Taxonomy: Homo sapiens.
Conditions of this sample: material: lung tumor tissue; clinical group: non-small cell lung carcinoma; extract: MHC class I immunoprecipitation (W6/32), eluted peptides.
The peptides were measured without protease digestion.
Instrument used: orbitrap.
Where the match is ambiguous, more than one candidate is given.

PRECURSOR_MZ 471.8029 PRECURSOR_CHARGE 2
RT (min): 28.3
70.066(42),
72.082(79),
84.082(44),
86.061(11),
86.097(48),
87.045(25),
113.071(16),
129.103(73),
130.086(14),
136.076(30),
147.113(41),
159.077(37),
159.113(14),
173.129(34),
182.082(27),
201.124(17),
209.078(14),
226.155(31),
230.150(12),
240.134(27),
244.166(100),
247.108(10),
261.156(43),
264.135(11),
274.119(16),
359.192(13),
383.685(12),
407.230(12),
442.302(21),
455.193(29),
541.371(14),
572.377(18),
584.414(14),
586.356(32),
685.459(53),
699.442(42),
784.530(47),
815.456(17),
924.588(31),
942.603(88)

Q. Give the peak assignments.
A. [(147.113, "y1 +K"), (244.166, "y2 +P"), (584.414, "y5 +KVI"), (685.459, "y6 +T"), (784.530, "y7 +V"), (159.077, "b2 +GT"), (359.192, "b4 +VT"), (586.356, "b6 +KV"), (699.442, "b7 +I"), (129.103, "y1-H2O"), (130.086, "y1-NH3"), (226.155, "y2-H2O"), (240.134, "b3-H2O"), (230.150, "a3"), (942.603, "p"), (173.129, "internal TV-CO"), (201.124, "internal TV"), (442.302, "internal TKVI"), (70.066, "imm P"), (72.082, "imm V"), (84.082, "imm K-NH3"), (86.097, "imm L/I")]

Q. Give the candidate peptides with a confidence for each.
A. GTVTKVIPK, confident

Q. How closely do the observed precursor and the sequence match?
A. The error is +0.3 ppm, given a calculated m/z of 471.8028.

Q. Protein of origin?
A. Cold shock domain-containing protein E1 (CSDE1, O75534), residues 265 to 273.